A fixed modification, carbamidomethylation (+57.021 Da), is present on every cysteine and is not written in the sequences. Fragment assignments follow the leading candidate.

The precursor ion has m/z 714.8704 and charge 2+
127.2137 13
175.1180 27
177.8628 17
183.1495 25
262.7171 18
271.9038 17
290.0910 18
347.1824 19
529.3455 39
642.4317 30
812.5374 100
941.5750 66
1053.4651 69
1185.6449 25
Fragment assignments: 175.1180 = y1, 529.3455 = y4, 642.4317 = y5, 812.5374 = y7, 941.5750 = y8, 1185.6449 = y10
Candidate: ENDEEGLLQILR (near certain)
Modified residues: none; Molecular formula: C60H101N17O23; Calculated mass: 1427.7256 Da; Mass error: +0.4 ppm; Share of listed intensity explained: 59%; Bonds covered: 6 of 11; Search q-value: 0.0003; From protein: Leucine-rich PPR motif-containing protein, mitochondrial (LOC113497831, A0A7E5VYJ3); Organism: Trichoplusia ni; Residues whose order the peaks leave open: E1-N2, D3-E4, G6-L7, Q9-L11

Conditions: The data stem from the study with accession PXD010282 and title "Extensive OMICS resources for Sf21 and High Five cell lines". Species listed for the study: Spodoptera frugiperda and Trichoplusia ni. Experimental condition: strain: High Five; material: cells; extract: tryptic peptides, high pH reversed-phase prefractionated; method: MaxQuant Andromeda peak list, HCD FTMS. Proteolysis was carried out with trypsin. Multiply charged fragments may be listed at their singly charged m/z, since the data were charge-deconvoluted.